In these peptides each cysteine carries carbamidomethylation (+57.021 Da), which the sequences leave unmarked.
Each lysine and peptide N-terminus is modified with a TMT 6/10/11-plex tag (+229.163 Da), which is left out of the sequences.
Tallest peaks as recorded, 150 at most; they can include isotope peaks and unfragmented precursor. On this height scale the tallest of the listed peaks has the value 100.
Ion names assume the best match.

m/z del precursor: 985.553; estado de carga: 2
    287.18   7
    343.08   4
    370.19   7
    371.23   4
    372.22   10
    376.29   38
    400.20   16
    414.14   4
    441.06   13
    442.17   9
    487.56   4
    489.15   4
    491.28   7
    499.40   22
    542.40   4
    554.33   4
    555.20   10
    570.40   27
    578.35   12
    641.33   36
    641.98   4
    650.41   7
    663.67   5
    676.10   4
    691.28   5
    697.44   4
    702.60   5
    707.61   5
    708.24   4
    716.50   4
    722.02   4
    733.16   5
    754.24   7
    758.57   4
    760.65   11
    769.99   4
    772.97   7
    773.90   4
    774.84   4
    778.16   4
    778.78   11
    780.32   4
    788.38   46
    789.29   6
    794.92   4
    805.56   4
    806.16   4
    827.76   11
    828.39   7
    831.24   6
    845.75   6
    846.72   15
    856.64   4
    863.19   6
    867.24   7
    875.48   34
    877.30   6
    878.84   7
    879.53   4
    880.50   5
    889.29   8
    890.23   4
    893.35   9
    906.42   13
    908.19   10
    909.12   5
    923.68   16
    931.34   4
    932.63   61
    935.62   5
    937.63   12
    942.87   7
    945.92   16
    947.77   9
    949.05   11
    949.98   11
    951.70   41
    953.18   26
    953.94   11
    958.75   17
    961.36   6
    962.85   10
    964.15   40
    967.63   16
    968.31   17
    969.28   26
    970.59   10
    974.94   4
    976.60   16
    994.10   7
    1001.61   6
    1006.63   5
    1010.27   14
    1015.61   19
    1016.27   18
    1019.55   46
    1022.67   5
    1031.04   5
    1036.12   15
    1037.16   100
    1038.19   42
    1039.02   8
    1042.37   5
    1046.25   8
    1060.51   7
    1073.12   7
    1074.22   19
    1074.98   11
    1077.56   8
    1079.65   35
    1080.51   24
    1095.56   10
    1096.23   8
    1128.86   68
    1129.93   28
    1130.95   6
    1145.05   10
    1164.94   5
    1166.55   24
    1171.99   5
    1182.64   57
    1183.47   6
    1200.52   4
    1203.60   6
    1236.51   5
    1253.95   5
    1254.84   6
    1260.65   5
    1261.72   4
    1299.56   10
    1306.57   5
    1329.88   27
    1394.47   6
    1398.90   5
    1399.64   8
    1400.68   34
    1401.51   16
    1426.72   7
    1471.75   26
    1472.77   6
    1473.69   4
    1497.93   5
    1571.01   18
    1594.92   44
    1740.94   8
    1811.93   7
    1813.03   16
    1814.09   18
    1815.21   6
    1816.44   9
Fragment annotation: b(1) (287.18), a(2) (372.22), y(1) (376.29), b(2) (400.20), y(2) (491.28), b(3) (499.40), a(4) (542.40), b(4) (570.40), y(3) (578.35), b(5) (641.33), a(6) or y(5)-H2O (760.65), b(6) (788.38), b(6) 13C (789.29), y(6) (875.48), y(7) (932.63), b(7) (951.70), prec-H2O++ (976.60), y(8)-H2O (1001.61), y(8) (1019.55), b(9)-H2O (1077.56), b(9) (1095.56), y(9) (1182.64), y(9) 13C (1183.47), y(10) (1329.88), y(11) (1400.68), y(11) 13C (1401.51), y(12) (1471.75), y(12) 13C (1472.77), y(13) (1571.01), b(14) (1594.92)
Candidates: {"GIVAAFYSGPSLSDK": 0.99}
Formula: C85[13C]8H146N18[15N]2O26
Calculated mass: 1969.0926 Da
Intensity explained: 36%
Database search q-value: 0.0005
Protein: Phosphatidylinositol-glycan-specific phospholipase D (GPLD1, P80108)
Residues: 545-559
Neutral mass: 1969.091 Da
Order not fixed by the main ion series: P10-L12

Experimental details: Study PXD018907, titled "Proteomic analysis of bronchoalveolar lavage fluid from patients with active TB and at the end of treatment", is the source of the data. The sample comes from Homo sapiens. Sample details: material: bronchoalveolar lavage fluid supernatant; mixed groups: active TB pretreatment and end of treatment in one TMT set; extract: albumin and IgG depleted, C18 StageTip fractionated peptides; fraction: fraction 9. Proteins were digested with trypsin. Instrument: Orbitrap Fusion Lumos (fragmentation by CID). Fragment tolerance: 0.5 m/z.